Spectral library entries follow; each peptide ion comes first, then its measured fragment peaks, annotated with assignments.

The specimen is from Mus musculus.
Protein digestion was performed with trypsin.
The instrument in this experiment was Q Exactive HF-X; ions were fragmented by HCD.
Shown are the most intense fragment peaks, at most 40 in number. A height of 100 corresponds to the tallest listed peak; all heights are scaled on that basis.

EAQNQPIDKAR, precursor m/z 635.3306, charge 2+
101.071/27% <Imm-Q>
110.071/24%
129.103/44%
173.091/22% <a2>
175.118/20% <y1>
183.075/10% <b2-H2O>
200.102/13%
216.098/33%
234.143/13%
239.149/11%
243.107/19%
246.155/10% <y2>
311.132/22% <b3-H2O>
329.142/14% <b3>
337.109/5%
338.656/5%
354.139/8%
374.246/18% <y3>
420.224/39%
425.173/9% <b4-H2O>
443.185/7% <b4>
460.211/8%
489.201/11%
489.274/12% <y4>
507.279/9%
526.776/10% <y9-NH3++>
535.290/7% <y9++>
544.289/9%
571.322/74%
626.825/24%
699.415/100% <y6>
700.406/25%
810.430/8% <y7-NH3>
827.465/13% <y7>
850.475/20%
924.466/9%
941.492/23%
1013.539/12%
Chance of being right: 0.99

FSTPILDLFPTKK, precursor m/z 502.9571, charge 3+
120.081/100% <Imm-F>
129.102/19% <y1-H2O>
147.112/9% <y1>
149.045/14%
167.055/26%
183.149/22% <internal PI-CO>
200.139/16%
207.113/12% <a2>
211.144/15% <internal PI>
239.095/10%
281.051/10%
299.062/69%
318.146/4% <b3-H2O>
324.226/4% <internal PIL>
327.202/10% <internal PTK>
344.976/13%
359.028/13%
415.036/28%
439.255/9% <internal PILD>
473.308/33% <y4>
480.282/4%
522.292/5%
546.304/4%
586.357/9% <y10++>
602.366/2% <y5-H2O>
620.374/9% <y5>
628.375/1%
635.375/2%
636.885/2% <y11++>
733.461/4% <y6>
738.391/1%
775.427/1%
779.442/8%
848.487/11% <y7>
943.556/1% <y8-H2O>
961.569/13% <y8>
1074.646/3% <y9>
1171.703/2% <y10>
Chance of being right: 0.99